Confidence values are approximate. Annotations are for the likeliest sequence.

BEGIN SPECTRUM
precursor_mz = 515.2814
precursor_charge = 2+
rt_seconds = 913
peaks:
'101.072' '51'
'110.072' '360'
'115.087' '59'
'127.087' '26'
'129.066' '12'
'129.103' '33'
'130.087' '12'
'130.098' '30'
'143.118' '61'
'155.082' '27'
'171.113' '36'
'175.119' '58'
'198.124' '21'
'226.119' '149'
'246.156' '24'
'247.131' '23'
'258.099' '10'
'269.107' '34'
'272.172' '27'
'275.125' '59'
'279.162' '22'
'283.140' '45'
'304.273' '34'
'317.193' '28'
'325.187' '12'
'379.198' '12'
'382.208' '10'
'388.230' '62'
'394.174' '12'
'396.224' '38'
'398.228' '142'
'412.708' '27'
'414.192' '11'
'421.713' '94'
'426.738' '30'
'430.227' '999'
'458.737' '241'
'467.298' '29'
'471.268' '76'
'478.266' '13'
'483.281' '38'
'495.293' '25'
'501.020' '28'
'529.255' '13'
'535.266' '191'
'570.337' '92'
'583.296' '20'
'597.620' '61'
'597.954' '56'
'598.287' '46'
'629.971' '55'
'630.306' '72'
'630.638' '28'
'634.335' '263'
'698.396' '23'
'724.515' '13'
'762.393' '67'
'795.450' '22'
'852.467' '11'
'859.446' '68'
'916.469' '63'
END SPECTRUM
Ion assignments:
y1+: 175.119
y2+: 246.156
y3+: 317.193
y4+: 388.230
y5+: 535.266
y6+: 634.335
y7+: 762.393
y8+: 859.446
y8++: 430.227
y9+: 916.469
y9++: 458.737
b2+: 171.113
b4+: 396.224
b5+: 495.293
y5-CH4SO+: 471.268
y6-CH4SO+: 570.337
y7-CH4SO+: 698.396
y8-CH4SO+: 795.450
y8-CH4SO++: 398.228
y8-NH3++: 421.713
y9-CH4SO+: 852.467
y9-CH4SO++: 426.738
b4-NH3+: 379.198
b5-NH3+: 478.266
a2+: 143.118
a5+: 467.298
p-CH4SO++: 483.281
internal GP-CO: 127.087
internal GP: 155.082
internal PQ-CO: 198.124
internal PQ: 226.119
internal GPQ: 283.140
internal PQV: 325.187
internal GPQV: 382.208
imm Q: 101.072
Leading candidate: LGPQVM[+15.9949]AAAR
Est. probability: 0.99
Next best: -
PTMs: oxidation on M6 | Chemical formula: C43H76N14O13S | Mass error: +4.4 ppm | Bonds covered: 9 of 9 | From protein: Protein Wiz (WIZ, O95785) | Residues: 642-651 | Taxon: Homo sapiens | Precursor neutral mass: 1028.548 Da

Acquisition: The biological material was derived from Homo sapiens. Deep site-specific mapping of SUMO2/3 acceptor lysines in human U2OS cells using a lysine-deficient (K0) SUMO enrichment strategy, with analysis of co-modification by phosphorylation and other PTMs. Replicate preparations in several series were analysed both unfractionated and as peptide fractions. Sample conditions: strain: U2OS; material: cells; method: Q Exactive HF; fraction: F5. Enzyme: trypsin. Ion dissociation was performed by HCD.